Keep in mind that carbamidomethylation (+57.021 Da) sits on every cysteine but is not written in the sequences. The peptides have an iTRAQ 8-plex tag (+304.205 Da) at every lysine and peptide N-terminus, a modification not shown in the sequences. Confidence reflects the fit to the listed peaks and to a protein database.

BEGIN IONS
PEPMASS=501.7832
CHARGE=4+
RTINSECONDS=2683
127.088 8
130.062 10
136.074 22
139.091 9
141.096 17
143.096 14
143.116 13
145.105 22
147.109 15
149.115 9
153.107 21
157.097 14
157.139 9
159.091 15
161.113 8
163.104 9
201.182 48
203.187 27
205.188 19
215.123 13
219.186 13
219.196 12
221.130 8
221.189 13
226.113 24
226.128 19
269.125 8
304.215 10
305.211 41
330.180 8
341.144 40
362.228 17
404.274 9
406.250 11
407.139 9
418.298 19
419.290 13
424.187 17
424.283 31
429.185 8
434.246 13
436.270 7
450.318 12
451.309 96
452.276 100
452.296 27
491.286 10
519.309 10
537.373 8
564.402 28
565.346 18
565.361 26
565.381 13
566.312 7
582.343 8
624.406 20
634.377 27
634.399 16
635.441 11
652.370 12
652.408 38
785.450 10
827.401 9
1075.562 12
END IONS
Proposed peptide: FLSPQDTFEALK
Probability correct: 99%
Mods: only the fixed ones
Calculated mass: 2003.1189 Da
Precursor mass error: -7.6 ppm
Bond coverage: 6 of 11
Source protein: RRM domain-containing protein (RBM12, A0ABI7ZVU7)
Neutral mass: 2003.104 Da
What each peak is:
451.309: y1
564.402: y2
635.441: y3
452.276: b1
565.361: b2
652.408: b3
634.377: b3-H2O
1075.562: b7-H2O
424.283: a1
537.373: a2
624.406: a3
341.144: internal-PQD
305.211: tag ion

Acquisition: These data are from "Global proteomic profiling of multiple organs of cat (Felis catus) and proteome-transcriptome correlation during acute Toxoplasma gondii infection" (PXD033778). Origin (species): Felis catus. The sample: time: 7 days post-infection. Digested with trypsin. Acquired on TripleTOF 5600.